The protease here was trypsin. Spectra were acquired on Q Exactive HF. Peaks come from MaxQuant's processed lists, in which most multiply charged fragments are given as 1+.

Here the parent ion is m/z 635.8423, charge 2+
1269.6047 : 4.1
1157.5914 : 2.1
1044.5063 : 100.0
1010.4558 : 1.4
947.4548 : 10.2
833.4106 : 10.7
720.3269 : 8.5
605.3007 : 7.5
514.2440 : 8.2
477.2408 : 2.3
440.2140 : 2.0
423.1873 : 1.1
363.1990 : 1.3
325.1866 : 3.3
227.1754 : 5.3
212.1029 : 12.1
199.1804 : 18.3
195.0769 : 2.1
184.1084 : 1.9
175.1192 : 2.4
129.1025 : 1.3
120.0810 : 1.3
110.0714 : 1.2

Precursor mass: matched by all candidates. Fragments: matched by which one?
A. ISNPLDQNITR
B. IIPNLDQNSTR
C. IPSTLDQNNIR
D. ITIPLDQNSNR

B: IIPNLDQNSTR. Ion matches (b and y): 2 for A, 10 for B, 2 for C and 2 for D.

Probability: 0.99
Peak annotations: 175.12: y1 | 184.11: internal PN-CO | 199.18: a2 | 212.10: internal PN | 227.18: b2 | 325.19: internal IPN | 363.20: y3 | 440.21: internal PNLD | 477.24: y4 | 514.24: y9-NH3^2 | 605.30: y5 | 720.33: y6 | 833.41: y7 | 947.45: y8 | 1044.51: y9 | 1157.59: y10